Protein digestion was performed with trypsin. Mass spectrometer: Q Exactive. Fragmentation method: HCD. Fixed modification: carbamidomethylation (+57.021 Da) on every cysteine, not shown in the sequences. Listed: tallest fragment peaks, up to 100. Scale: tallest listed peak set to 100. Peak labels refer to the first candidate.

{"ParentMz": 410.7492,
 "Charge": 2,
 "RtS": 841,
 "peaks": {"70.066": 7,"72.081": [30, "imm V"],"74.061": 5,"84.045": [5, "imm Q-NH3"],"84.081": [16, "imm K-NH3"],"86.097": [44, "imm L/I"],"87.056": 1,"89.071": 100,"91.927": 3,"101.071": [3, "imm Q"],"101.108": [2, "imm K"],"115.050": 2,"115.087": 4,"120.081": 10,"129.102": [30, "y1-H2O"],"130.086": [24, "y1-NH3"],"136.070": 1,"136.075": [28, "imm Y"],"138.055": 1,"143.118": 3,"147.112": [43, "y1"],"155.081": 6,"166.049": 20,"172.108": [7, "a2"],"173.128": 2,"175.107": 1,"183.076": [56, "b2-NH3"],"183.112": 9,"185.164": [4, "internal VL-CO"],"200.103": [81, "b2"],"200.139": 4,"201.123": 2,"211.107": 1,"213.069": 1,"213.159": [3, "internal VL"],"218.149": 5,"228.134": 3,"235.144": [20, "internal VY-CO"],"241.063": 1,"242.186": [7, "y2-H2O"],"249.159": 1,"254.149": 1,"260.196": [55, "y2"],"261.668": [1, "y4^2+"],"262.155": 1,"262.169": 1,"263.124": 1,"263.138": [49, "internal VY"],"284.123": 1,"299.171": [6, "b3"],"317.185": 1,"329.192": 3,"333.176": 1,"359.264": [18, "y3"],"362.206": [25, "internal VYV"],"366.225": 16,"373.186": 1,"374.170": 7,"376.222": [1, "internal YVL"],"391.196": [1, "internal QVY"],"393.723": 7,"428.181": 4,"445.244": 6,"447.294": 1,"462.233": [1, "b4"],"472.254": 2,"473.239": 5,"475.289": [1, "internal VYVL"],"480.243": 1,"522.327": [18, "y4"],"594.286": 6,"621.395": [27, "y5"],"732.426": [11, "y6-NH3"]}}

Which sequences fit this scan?
1. AQVYVLK (firm)
Probable second peptide in the scan: GGLNFDAK/2 at m/z 411.21, with 115.05 b2, 218.15 y2, 228.13 b3, 333.18 y3, 480.24 y4, 594.29 y5